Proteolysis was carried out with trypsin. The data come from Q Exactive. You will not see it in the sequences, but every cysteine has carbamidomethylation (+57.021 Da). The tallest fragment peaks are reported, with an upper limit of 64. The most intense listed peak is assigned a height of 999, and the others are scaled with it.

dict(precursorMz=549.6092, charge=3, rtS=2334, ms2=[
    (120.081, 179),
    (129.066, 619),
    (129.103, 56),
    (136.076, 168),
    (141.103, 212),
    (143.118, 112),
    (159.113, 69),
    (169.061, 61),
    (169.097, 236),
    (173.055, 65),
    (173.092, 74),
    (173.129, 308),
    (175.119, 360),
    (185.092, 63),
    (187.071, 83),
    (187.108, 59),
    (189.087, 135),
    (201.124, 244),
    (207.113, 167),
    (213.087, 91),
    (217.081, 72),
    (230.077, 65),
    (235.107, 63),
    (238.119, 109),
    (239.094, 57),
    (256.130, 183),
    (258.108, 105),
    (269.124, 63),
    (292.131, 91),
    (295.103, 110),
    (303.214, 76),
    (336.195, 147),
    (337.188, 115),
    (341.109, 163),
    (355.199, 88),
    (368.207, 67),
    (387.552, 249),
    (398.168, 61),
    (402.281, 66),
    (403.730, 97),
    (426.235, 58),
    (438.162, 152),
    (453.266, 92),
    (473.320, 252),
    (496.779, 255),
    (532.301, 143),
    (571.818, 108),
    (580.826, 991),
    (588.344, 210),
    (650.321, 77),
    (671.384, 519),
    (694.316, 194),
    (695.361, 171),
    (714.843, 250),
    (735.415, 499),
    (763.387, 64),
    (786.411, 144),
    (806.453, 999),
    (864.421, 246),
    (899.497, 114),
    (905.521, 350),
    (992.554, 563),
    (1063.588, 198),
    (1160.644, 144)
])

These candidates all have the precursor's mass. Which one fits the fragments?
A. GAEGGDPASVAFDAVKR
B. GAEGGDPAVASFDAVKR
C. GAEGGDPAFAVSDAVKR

Pick A, GAEGGDPASVAFDAVKR. Matched ions (b and y): 20 for A, 16 for B and 14 for C.

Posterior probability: 99%
Fragment matches: 120.081 = immonium F; 129.066 = b2+; 141.103 = internal PA-CO; 159.113 = internal SV-CO; 169.061 = internal EG-H2O; 169.097 = internal PA; 173.055 = internal GD; 175.119 = y1+; 185.092 = internal DP-CO; 187.071 = internal EG; 187.108 = internal SV; 213.087 = internal DP; 230.077 = internal GGD; 238.119 = internal PAS-H2O; 256.130 = internal PAS; 258.108 = b3+; 303.214 = y2+; 355.199 = internal PASV; 368.207 = y6++; 402.281 = y3+; 403.730 = y7++; 426.235 = internal PASVA; 453.266 = y8++; 473.320 = y4+; 496.779 = y9++; 532.301 = y10++; 571.818 = y11-H2O++; 580.826 = y11++; 588.344 = y5+; 695.361 = y14++; 735.415 = y6+; 806.453 = y7+; 905.521 = y8+; 992.554 = y9+; 1063.588 = y10+; 1160.644 = y11+